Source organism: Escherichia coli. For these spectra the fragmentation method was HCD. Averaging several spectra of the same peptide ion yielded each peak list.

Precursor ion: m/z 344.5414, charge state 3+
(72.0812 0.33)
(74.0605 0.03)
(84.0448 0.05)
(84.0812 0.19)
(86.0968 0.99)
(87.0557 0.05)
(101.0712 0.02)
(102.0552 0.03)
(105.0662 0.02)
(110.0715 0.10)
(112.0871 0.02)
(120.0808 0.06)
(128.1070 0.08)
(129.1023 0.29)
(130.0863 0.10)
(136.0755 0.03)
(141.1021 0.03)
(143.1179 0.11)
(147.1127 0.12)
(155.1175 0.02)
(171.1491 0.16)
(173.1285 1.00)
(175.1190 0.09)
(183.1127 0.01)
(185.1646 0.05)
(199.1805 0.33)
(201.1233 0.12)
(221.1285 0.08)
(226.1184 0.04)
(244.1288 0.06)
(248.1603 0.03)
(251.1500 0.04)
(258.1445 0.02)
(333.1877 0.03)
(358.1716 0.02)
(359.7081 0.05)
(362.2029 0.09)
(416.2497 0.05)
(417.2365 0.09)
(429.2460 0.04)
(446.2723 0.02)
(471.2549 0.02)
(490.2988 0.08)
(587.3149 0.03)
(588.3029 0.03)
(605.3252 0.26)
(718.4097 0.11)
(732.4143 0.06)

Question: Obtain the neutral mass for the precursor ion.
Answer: 1030.602 Da, from (m/z − 1.00728) × 3.

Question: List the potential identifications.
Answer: SILIDKNTK
Reliability: 0.99
Not ruled out: nothing close

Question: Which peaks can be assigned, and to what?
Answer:
y1	147.1127
y1++	74.0605
y2	248.1603
y3	362.2029
y4	490.2988
y5	605.3252
y6	718.4097
y6++	359.7081
y7++	416.2497
b2	201.1233
y1-H2O	129.1023
y1-NH3	130.0863
y5-H2O	587.3149
y5-NH3	588.3029
b2-H2O	183.1127
a2	173.1285
internal DK	244.1288
internal DKN	358.1716
internal IDKN	471.2549
immonium K-NH3	84.0812
immonium L/I	86.0968
immonium N	87.0557

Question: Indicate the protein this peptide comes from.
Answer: Succinate--CoA ligase [ADP-forming] subunit alpha (sucD, P0AGE9), residues 2 to 10.

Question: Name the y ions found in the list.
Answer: y1, y2, y3, y4, y5, y6 and y7.